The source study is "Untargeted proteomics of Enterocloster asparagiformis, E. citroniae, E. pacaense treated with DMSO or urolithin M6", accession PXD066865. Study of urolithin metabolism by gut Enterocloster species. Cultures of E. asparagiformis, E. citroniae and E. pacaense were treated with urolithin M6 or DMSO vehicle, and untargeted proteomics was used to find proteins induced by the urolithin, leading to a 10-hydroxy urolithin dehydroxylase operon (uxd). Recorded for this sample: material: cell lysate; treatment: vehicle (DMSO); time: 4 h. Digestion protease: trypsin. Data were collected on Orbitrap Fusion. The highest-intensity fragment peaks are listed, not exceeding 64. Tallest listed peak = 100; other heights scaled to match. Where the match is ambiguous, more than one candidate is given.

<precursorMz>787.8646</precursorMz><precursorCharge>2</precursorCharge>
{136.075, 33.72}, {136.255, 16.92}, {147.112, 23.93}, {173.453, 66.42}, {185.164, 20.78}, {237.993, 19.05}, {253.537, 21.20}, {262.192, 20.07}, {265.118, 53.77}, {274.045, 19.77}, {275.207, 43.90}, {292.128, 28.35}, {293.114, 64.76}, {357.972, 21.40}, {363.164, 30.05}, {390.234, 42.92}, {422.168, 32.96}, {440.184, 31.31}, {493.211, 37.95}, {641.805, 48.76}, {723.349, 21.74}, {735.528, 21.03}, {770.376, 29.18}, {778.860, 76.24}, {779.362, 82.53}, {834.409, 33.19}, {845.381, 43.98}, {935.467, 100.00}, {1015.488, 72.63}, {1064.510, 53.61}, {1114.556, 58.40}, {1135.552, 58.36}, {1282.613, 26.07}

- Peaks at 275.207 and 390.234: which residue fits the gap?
  It works out to 115.027, which fits asparagine (N) with deamidation (residue mass 115.027).

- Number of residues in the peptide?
  Its length is 13 residues.

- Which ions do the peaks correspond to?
  y1	147.11
y2	275.21
y3	390.23
y7	834.41
y8	935.47
y9	1064.51
y10	1135.55
y11	1282.61
y11^2+	641.81
y12^2+	723.35
b2	293.11
b3	440.18
b3-H2O	422.17
b4-H2O	493.21
a2	265.12
parent-H2O^2+	778.86
parent-NH3^2+	779.36
Imm-Y	136.08

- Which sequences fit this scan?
  EYFAETDETVN[+0.9840]KK
Confidence: confident, 99%
Other possibilities: nothing close

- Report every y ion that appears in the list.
  y1, y2, y3, y7, y8, y9, y10, y11 and y12.